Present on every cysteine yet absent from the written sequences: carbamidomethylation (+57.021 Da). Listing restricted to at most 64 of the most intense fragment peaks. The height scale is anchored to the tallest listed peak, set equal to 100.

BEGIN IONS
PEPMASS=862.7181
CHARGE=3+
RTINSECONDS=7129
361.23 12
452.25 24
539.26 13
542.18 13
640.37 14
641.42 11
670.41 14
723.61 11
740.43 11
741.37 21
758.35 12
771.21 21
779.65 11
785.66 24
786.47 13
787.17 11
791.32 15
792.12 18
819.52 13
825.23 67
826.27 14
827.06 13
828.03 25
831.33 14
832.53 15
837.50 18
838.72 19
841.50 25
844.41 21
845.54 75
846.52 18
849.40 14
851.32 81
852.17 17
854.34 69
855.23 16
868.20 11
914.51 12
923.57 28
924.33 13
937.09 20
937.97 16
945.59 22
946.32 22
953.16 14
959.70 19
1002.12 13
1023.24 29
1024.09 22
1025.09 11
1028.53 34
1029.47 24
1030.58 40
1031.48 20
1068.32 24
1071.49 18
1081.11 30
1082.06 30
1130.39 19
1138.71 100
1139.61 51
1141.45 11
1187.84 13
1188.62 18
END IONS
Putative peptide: VDPTEQAIGCSDATLCSELSSSMK [good, 90%]
Mods: only the fixed ones
Calculated monoisotopic mass: 2585.1295 Da
Precursor mass error: +1.1 ppm
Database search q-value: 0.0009
Organism: Magallana gigas
Residues whose order the peaks leave open: V1-E5, S11-T14, C16-L19, S21-K24
Peak labels:
452.25 y4
539.26 y5
542.18 b5
670.41 b6
723.61 b14^2+
741.37 b7
758.35 y14^2+
838.72 y15^2+
854.34 b8
855.23 b8 iso1
923.57 y17^2+
1023.24 y19^2+
1028.53 y9
1029.47 y9 iso1
1068.32 b20^2+
1071.49 b10
1141.45 y10

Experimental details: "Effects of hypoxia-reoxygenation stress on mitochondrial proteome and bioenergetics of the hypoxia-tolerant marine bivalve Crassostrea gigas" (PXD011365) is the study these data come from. Species: Magallana gigas. Conditions of this sample: material: gill mitochondria; extract: phosphoprotein-enriched mitochondrial proteins. enzyme=trypsin. Frag. method: CID. The fragment scans are low resolution (about ±0.5 m/z).